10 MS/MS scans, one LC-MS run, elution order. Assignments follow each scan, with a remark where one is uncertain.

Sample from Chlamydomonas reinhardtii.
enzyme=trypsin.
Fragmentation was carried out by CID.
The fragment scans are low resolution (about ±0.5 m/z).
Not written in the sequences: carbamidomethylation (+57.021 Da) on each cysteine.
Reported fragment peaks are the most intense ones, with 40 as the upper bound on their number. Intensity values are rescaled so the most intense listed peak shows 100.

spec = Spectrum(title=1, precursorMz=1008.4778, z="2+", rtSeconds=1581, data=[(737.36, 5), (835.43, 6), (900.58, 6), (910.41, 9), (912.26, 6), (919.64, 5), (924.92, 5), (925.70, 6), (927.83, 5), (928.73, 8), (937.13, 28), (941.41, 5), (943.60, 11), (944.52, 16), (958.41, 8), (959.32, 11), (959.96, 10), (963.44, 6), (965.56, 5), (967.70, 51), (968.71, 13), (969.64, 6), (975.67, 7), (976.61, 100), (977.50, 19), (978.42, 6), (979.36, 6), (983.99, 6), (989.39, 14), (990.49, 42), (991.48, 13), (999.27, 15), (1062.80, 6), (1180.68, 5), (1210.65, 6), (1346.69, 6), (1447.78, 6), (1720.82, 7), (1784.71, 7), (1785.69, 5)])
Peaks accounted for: y9 at 835.43, y14 at 1346.69, y20^2 at 937.13, b13 at 1180.68, y21-18^2 at 963.44, parent-18^2 at 999.27
Assignment: AAPAATADHTMAATTAAAADSK picked at isotope +1
Confidence: tentative, 55%

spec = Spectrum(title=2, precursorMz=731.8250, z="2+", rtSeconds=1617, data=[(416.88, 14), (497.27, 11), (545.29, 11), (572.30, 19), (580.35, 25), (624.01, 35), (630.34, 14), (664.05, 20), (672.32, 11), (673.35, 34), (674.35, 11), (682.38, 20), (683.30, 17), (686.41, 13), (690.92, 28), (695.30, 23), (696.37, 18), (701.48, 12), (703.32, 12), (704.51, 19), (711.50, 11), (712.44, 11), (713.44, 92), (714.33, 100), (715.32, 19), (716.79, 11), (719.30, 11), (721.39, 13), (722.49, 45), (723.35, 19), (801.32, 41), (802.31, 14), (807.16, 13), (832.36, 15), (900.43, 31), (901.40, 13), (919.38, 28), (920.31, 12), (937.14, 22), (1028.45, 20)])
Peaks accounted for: y4 at 572.30, y5 at 673.35, y6 at 801.32, y7 at 900.43, y9^2 at 580.35, y10^2 at 624.01, b5-18 at 545.29, y8 or b9 at 1028.45, parent-18^2 at 722.49, y5+i at 674.35, y6+i at 802.31, y7+i at 901.40
Assignment: SESMQVQTHEMR
Confidence: firm, 99%
PTMs: none | Theoretical neutral mass: 1461.6340 Da | Intensity explained: 33% | Backbone bonds with an ion: 6 of 11 | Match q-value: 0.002

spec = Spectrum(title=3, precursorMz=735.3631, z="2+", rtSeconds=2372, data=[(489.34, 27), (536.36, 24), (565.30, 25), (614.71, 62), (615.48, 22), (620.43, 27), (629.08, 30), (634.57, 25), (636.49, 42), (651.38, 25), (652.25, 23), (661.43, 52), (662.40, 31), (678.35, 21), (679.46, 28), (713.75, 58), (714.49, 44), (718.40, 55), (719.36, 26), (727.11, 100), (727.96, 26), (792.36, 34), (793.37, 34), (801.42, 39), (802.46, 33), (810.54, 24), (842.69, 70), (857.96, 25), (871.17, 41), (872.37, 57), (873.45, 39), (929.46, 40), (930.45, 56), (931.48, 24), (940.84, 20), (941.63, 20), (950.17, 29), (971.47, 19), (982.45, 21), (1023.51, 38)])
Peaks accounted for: y4 at 489.34, y6 at 661.43, y7 at 792.36, y8 at 929.46, b6 at 678.35
Assignment: LEVAQHMGDNTVR
Confidence: fair, 75%

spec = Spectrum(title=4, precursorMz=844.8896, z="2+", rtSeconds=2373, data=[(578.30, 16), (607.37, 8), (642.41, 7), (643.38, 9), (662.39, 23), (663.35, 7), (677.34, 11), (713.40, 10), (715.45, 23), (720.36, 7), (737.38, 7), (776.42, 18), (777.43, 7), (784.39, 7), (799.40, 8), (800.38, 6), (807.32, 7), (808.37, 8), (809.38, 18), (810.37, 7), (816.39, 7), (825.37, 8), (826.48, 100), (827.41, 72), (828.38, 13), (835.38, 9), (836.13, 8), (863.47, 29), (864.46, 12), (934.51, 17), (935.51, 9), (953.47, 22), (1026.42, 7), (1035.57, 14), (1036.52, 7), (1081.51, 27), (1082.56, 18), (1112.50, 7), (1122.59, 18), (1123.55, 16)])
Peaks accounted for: y6 at 662.39, y7 at 776.42, y8 at 863.47, y9 at 934.51, y10 at 1035.57, y11 at 1122.59, b8 at 825.37, b10 at 1026.42, b8-18 at 807.32, parent-18^2 at 835.38, y6+i at 663.35, y7+i at 777.43, y8+i at 864.46, y9+i at 935.51, y10+i at 1036.52
Assignment: MTFDASTASNPASM(ox)IK picked at isotope +1
Confidence: good, 90%
PTMs: oxidation on M14 | Theoretical neutral mass: 1686.7593 Da | Intensity explained: 30% | Backbone bonds with an ion: 6 of 15 | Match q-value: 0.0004

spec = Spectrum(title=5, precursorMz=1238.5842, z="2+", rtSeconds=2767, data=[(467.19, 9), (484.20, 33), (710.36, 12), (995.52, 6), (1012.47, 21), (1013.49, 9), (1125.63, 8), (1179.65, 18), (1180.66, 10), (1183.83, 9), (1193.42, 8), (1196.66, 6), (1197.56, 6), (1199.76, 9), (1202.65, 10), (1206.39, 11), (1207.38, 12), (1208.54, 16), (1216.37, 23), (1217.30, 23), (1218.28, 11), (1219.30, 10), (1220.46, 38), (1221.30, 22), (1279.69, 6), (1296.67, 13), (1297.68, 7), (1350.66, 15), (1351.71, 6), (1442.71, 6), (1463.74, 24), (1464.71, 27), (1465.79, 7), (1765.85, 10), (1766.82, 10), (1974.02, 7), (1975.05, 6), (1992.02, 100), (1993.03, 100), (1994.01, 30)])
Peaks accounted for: y5 at 710.36, y10 at 1179.65, y12 at 1350.66, y13 at 1463.74, y19 at 1992.02, b4 at 484.20, b10 at 1012.47, b11 at 1125.63, b13 at 1296.67, b15 at 1464.71, b18 at 1765.85, y19-18 at 1974.02, b4-17 at 467.19, b10-17 at 995.52, b13-17 at 1279.69, b10+i at 1013.49, y10+i at 1180.66, b13+i at 1297.68, y12+i at 1351.71, b15+i at 1465.79, b18+i at 1766.82, y19+i at 1993.03
Assignment: RPDDGATAVEIGNPATAEFEVCR picked at isotope +1
Confidence: good, 90%
PTMs: only the fixed ones | Theoretical neutral mass: 2474.1496 Da | Intensity explained: 64% | Backbone bonds with an ion: 6 of 22 | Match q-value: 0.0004

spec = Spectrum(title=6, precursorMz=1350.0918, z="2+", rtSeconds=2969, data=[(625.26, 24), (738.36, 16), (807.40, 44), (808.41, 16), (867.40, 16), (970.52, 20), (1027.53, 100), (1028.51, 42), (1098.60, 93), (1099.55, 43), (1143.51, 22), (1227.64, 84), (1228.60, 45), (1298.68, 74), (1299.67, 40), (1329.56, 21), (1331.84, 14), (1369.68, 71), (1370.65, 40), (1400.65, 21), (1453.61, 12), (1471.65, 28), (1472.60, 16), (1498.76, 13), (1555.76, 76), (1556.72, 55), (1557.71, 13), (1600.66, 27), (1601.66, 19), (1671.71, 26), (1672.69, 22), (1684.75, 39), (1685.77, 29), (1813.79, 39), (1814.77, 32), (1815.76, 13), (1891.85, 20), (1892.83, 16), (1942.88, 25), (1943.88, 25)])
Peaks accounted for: y7 at 807.40, y8 at 970.52, y9 at 1027.53, y10 at 1098.60, y11 at 1227.64, y12 at 1298.68, y13 at 1369.68, y14 at 1498.76, y15 at 1555.76, y16 at 1684.75, y17 at 1813.79, y18 at 1942.88, b9 at 1143.51, b11 at 1329.56, b12 at 1400.65, b13 at 1471.65, b14 at 1600.66, b15 at 1671.71, b17 at 1891.85, b5-18 at 625.26, b6-18 at 738.36, b7-18 at 867.40, b13-18 at 1453.61, y7+i at 808.41, y9+i at 1028.51, y10+i at 1099.55, y11+i at 1228.60, y12+i at 1299.67, y13+i at 1370.65, b13+i at 1472.60, y15+i at 1556.72, b14+i at 1601.66, b15+i at 1672.69, y16+i at 1685.77, y17+i at 1814.77, b17+i at 1892.83, y18+i at 1943.88
Assignment: EQQQELEEEGEAAEAGYGEEAFVR picked at isotope +1
Confidence: firm, 99%
PTMs: none | Theoretical neutral mass: 2697.1678 Da | Intensity explained: 97% | Backbone bonds with an ion: 12 of 23 | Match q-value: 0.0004

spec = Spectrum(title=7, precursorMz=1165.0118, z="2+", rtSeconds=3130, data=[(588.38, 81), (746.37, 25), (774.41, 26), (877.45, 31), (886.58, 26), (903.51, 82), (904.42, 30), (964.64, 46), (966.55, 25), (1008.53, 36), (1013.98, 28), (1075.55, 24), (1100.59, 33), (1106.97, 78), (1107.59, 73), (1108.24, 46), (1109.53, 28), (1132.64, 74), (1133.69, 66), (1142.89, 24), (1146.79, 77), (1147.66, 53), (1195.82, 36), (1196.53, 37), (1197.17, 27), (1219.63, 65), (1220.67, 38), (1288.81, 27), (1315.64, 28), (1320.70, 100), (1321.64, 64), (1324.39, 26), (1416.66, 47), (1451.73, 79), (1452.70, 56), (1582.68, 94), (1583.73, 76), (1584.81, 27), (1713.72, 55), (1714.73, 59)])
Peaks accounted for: y5 at 588.38, y7 at 774.41, y8 at 903.51, y10 at 1075.55, y11 at 1132.64, y12 at 1219.63, y13 at 1320.70, y14 at 1451.73, y15 at 1582.68, y16 at 1713.72, y18^2 at 964.64, y19^2 at 1013.98, y21^2 at 1106.97, b7 at 746.37, b8 at 877.45, b9 at 1008.53, b10 at 1109.53, b11 at 1196.53, y8-17 at 886.58, y8+i at 904.42, y11+i at 1133.69, y12+i at 1220.67, y13+i at 1321.64, y14+i at 1452.70, y15+i at 1583.73, y16+i at 1714.73
Assignment: N(deam)GEVTLMMMTSGGDEADLRDGK picked at isotope +1
Confidence: good, 90%
PTMs: deamidation on N1 | Theoretical neutral mass: 2327.0079 Da | Intensity explained: 72% | Backbone bonds with an ion: 13 of 21

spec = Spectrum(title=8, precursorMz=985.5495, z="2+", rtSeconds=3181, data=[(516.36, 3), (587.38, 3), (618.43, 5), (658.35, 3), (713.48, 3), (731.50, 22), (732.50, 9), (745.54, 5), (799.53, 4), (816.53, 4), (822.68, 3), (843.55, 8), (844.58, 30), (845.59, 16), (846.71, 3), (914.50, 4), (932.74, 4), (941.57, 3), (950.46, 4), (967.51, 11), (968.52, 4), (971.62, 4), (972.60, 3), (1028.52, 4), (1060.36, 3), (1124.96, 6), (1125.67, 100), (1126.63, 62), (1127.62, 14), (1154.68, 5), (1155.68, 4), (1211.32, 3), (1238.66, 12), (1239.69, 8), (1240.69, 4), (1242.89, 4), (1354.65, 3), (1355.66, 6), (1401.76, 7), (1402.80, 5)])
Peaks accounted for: y6 at 516.36, y7 at 587.38, y8 at 658.35, y11 at 843.55, y12 at 914.50, y13 at 971.62, y14 at 1028.52, y15 at 1125.67, y16 at 1238.66, y17 at 1401.76, y19^2 at 822.68, b6 at 731.50, b7 at 844.58, b8 at 941.57, b6-18 at 713.48, a7 at 816.53, b6+i at 732.50, b7+i at 845.59, y13+i at 972.60, y16+i at 1239.69, y17+i at 1402.80
Assignment: ILVLEYLPGGAGGAAAGGGAVR picked at isotope +1
Confidence: firm, 99%
PTMs: none | Theoretical neutral mass: 1968.0793 Da | Intensity explained: 62% | Backbone bonds with an ion: 11 of 21 | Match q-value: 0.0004

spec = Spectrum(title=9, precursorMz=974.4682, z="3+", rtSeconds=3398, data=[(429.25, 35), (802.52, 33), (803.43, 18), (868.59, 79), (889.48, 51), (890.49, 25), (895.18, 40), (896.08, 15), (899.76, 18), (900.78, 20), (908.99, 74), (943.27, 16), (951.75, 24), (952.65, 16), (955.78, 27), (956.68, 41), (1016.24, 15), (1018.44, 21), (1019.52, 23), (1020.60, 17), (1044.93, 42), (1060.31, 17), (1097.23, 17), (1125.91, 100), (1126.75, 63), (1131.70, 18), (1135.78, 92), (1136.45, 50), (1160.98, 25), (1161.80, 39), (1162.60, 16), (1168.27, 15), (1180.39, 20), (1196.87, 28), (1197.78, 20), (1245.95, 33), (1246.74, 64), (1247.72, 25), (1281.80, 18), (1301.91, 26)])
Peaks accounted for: y4 at 429.25, y7 at 802.52, y8 at 889.48, y9 at 1018.44, y10 at 1131.70, b10 at 1019.52, b17^2 at 895.18, b18^2 at 951.75, b19^2 at 1016.24, b23^2 at 1245.95, y7+i at 803.43, y8+i at 890.49, b10+i at 1020.60
Assignment: SMLQACGGDVNLATEQLLESPFEPANK picked at isotope +2
Confidence: good, 85%
PTMs: only the fixed ones | Theoretical neutral mass: 2918.3790 Da | Intensity explained: 26% | Backbone bonds with an ion: 6 of 26 | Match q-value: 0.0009

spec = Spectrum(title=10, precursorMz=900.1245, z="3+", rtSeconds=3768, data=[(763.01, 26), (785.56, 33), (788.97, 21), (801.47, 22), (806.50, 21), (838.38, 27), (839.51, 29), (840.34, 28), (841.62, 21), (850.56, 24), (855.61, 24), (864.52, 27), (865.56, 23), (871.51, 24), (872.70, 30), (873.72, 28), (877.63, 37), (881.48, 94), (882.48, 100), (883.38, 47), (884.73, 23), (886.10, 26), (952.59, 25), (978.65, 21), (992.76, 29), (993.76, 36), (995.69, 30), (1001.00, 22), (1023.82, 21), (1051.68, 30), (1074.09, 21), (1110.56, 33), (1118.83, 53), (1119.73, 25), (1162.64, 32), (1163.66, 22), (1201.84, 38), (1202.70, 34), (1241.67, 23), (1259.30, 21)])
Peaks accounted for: y8 at 995.69, y9 at 1110.56, y10 at 1241.67, y18^2 at 1118.83, b8 at 952.59, b9 at 1051.68, y8-17 at 978.65
Assignment: DAFKDLYVVYELMDTDLHQIIR picked at isotope +1
Confidence: fair, 80%